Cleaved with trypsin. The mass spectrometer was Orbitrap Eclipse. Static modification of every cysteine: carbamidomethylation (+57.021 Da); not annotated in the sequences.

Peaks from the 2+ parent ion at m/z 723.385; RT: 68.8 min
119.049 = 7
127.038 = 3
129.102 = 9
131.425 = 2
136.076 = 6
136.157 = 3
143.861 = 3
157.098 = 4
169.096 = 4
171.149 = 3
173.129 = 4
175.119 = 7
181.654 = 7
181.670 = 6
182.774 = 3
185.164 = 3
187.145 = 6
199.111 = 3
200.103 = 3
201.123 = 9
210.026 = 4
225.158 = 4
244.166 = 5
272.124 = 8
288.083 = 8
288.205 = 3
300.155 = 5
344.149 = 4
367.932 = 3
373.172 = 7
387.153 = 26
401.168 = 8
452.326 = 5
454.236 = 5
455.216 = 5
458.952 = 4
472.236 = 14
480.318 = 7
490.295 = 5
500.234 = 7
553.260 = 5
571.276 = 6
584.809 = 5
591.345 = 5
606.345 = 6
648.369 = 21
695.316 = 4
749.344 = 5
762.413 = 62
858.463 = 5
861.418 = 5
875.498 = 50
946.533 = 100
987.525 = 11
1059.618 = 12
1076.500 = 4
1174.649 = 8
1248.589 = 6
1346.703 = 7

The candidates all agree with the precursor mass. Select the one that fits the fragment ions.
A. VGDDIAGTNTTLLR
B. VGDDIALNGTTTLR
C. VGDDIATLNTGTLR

B - VGDDIALNGTTTLR. In terms of matched b and y ions, the counts are 12 for A, 16 for B and 12 for C.

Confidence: 99%
Annotation: 175.119 y1 | 288.205 y2 | 490.295 y4 | 591.345 y5 | 648.369 y6 | 762.413 y7 | 875.498 y8 | 946.533 y9 | 1059.618 y10 | 1174.649 y11 | 1346.703 y13 | 157.098 b2 | 272.124 b3 | 387.153 b4 | 500.234 b5 | 571.276 b6 | 858.463 y8-NH3 | 553.260 b6-H2O | 129.102 a2 | 288.083 int(GDD) | 300.155 int(DIA) | 401.168 int(GDDI)